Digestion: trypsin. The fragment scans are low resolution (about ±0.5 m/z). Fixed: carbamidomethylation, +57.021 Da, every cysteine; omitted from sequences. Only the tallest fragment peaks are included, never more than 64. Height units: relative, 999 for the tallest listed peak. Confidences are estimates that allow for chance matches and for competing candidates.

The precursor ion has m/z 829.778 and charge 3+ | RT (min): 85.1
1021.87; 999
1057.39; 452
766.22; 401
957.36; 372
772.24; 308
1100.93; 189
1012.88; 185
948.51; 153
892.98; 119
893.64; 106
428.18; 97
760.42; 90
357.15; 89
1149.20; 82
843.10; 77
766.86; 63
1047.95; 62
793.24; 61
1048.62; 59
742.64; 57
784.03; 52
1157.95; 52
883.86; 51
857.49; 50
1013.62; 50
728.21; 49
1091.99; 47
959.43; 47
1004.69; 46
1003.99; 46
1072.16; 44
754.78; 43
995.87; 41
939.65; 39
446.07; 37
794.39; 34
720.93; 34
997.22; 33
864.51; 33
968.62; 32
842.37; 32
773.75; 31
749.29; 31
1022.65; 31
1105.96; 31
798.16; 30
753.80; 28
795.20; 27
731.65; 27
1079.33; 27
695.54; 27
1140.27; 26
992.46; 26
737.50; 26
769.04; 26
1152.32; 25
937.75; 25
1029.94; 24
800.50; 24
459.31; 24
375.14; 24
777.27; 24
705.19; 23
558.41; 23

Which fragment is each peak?
357.15 (b3-H2O) | 375.14 (b3) | 428.18 (b4-H2O) | 446.07 (b4) | 459.31 (y4) | 742.64 (y13++) | 766.22 (y21-H2O+++) | 772.24 (y21+++) | 800.50 (y7) | 857.49 (y8) | 892.98 (y16++) | 948.51 (y17-NH3++ or y17-H2O++) | 957.36 (y17++) | 1012.88 (y18-H2O++ or y18-NH3++) | 1021.87 (y18++) | 1057.39 (y19++) | 1100.93 (y20++)

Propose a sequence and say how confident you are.
(+42.01)-MNSAEQTVTWLITLGVLESPKK (0.99)

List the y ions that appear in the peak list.
y4, y7, y8, y13, y16, y17, y18, y19, y20 and y21.

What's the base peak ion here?
You are looking at y18++ at m/z 1021.87, which corresponds to the last 18 residues (EQTVTWLITLGVLESPKK), charge 2+.

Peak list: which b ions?
b3 and b4.